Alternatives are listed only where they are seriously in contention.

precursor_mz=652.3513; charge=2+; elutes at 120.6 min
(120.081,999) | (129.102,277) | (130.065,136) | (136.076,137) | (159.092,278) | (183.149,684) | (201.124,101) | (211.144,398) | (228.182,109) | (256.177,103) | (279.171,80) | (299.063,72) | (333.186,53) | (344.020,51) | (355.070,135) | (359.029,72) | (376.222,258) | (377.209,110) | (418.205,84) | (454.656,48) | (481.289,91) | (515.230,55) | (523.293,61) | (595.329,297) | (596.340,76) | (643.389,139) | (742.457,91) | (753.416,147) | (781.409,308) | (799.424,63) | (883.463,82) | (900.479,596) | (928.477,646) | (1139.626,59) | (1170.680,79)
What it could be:
1) RVPQNWFPIF (prob. 99%)
Mods: none
Molecular formula: C65H90N16O13
Monoisotopic mass: 1302.6873 Da
Intensity explained: 72%
Cleavages seen: 6 of 9
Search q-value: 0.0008
Protein match: Mitochondrial genome maintenance exonuclease 1 (MGME1, Q9BQP7)
Protein positions: 95-104
Observed mass: 1302.688 Da
Peptide ends: one end was not made by the enzyme
Stretches of unproven order: R1-V2, P3-Q4, I9-F10
What each peak is:
279.171  y2
376.222  y3
523.293  y4
256.177  b2
481.289  b4
595.329  b5
781.409  b6
928.477  b7
228.182  a2
753.416  a6
900.479  a7
183.149  int PI-CO
211.144  int PI
120.081  immonium F
159.092  immonium W

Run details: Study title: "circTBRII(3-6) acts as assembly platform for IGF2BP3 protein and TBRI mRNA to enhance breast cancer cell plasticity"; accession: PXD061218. Sample: Homo sapiens. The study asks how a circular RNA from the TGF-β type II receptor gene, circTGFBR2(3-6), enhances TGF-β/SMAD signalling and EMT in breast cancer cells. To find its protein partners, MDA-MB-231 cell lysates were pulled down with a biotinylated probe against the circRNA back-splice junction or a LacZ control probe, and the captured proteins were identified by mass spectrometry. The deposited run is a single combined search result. Recorded for this sample: strain: MDA-MB-231; material: cell lysate; extract: RNA pull-down with biotinylated antisense probe, on-bead tryptic digest. Proteolysis was carried out with trypsin. These are HCD spectra acquired on Orbitrap Exploris 480.